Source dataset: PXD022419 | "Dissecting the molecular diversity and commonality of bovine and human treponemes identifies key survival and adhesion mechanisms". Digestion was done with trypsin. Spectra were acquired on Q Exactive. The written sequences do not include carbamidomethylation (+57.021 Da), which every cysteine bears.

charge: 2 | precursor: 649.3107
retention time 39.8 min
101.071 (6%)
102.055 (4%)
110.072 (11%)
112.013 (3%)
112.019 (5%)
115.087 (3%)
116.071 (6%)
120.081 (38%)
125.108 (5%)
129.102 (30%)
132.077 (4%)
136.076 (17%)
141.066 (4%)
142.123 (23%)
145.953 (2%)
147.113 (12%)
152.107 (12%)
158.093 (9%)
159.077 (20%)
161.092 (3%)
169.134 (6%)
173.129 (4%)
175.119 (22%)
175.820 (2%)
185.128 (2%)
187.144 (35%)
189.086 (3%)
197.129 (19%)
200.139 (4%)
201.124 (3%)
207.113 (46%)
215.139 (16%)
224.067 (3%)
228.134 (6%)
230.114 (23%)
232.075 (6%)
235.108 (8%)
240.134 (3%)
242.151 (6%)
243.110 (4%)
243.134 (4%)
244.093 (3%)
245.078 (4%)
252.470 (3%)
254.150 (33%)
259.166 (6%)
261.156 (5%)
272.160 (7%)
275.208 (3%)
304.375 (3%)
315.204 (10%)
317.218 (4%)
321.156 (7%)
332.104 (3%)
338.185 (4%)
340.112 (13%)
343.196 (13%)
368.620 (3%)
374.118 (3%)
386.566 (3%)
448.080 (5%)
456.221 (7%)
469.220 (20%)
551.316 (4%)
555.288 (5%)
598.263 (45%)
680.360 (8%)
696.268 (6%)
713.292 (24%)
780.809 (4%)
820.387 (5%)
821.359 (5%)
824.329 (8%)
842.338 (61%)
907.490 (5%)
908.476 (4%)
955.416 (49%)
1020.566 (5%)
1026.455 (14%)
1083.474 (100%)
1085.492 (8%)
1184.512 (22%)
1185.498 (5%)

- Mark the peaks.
  m/z 175.12: y1 +R
m/z 338.19: y2 +Y
m/z 469.22: y3 +M
m/z 598.26: y4 +E
m/z 713.29: y5 +D
m/z 842.34: y6 +E
m/z 955.42: y7 +L
m/z 1026.46: y8 +A
m/z 1083.47: y9 +G
m/z 1184.51: y10 +T
m/z 215.14: b2 +LT
m/z 272.16: b3 +G
m/z 343.20: b4 +A
m/z 158.09: y1-NH3
m/z 321.16: y2-NH3
m/z 696.27: y5-NH3
m/z 824.33: y6-H2O
m/z 197.13: b2-H2O
m/z 254.15: b3-H2O
m/z 187.14: a2
m/z 315.20: a4
m/z 141.07: int(TG-H2O)
m/z 159.08: int(TG)
m/z 185.13: int(AL)
m/z 230.11: int(TGA)
m/z 242.15: int(GAL)
m/z 243.13: int(LE)
m/z 245.08: int(ED)
m/z 374.12: int(EDE)
m/z 102.06: E immonium
m/z 136.08: Y immonium

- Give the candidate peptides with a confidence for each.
    LTGALEDEMYR (prob. 0.99)